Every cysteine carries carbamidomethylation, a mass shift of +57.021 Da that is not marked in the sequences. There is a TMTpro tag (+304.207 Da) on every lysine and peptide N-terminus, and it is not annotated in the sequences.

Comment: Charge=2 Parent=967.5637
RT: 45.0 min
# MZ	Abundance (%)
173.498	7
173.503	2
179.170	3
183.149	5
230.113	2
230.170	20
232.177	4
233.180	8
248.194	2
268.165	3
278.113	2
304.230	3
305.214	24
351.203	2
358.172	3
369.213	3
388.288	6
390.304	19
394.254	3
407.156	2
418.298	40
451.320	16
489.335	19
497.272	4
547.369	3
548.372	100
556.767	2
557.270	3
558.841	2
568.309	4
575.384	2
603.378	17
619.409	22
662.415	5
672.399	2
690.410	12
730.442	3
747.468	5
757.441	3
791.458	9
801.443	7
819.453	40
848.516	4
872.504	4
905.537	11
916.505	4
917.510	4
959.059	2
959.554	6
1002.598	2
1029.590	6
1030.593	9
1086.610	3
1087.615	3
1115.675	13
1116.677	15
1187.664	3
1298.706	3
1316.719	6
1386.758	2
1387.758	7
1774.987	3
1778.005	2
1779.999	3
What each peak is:
451.32,y1 +K
548.37,y2 +P
619.41,y3 +A
747.47,y4 +Q
848.52,y5 +T
905.54,y6 +G
1115.68,y8 +PI
418.30,b1 +L
489.34,b2 +A
603.38,b3 +N
690.41,b4 +S
819.45,b5 +E
916.51,b6 +P
1029.59,b7 +I
1086.61,b8 +G
1187.66,b9 +T
1386.76,b11 +QA
730.44,y4-NH3
672.40,b4-H2O
801.44,b5-H2O
390.30,a1
575.38,a3
662.42,a4
791.46,a5
959.06,p-NH3^2
230.11,TQ internal
268.17,PIG internal
358.17,GTQA internal
369.21,PIGT internal
497.27,PIGTQ internal
568.31,PIGTQA internal
305.21,cleaved tag
917.51,b6+i
1087.62,b8+i
1116.68,y8+i
Possible sequences:
1) LANSEPIGTQAPK (99%)
Molecular formula: C73[13C]14H146N18[15N]4O26
Theoretical neutral mass: 1933.1130 Da
Precursor mass error: -0.1 ppm
Matched intensity: 77%
Bonds covered: 12 of 12
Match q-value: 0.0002
Neutral mass: 1933.113 Da
Order taken from the database: none

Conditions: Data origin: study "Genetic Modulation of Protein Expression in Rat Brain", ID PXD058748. Sampled organism(s): Rattus norvegicus. The sample: material: whole brain. Digested with trypsin. Acquisition: HCD on Orbitrap Fusion.